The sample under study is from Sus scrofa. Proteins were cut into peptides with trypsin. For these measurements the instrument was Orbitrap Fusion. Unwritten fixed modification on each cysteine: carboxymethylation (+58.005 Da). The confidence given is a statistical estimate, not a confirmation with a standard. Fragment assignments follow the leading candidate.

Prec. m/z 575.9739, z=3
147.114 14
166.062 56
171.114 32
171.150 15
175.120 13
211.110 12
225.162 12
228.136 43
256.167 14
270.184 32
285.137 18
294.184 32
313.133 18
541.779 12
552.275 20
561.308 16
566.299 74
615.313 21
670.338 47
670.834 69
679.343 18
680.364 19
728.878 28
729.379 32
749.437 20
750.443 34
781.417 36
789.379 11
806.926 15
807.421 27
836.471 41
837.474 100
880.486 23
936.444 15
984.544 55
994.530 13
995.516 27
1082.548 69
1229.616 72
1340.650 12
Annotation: 147.114 = y1 +K | 294.184 = y2 +F | 552.275 = y4 +EE | 680.364 = y5 +K | 781.417 = y6 +T | 880.486 = y7 +V | 995.516 = y8 +D | 1082.548 = y9 +S | 541.779 = y9++ | 1229.616 = y10 +F | 615.313 = y10++ | 679.343 = y11++ +Q | 728.878 = y12++ +V | 806.926 = y14++ +GV | 171.114 = b2 +IG | 270.184 = b3 +V | 1340.650 = y11-NH3 | 670.338 = y11-H2O++ | 670.834 = y11-NH3++ | 228.136 = int. VQ | 256.167 = int. GVV | 729.379 = y12++ M+1
Proposed sequence: IGVVQFSDVTKEEFK
P(correct): 99%
Modifications: none
Molecular formula: C79H124N18O25
Precursor mass error: +0.8 ppm
Precursor neutral mass: 1724.900 Da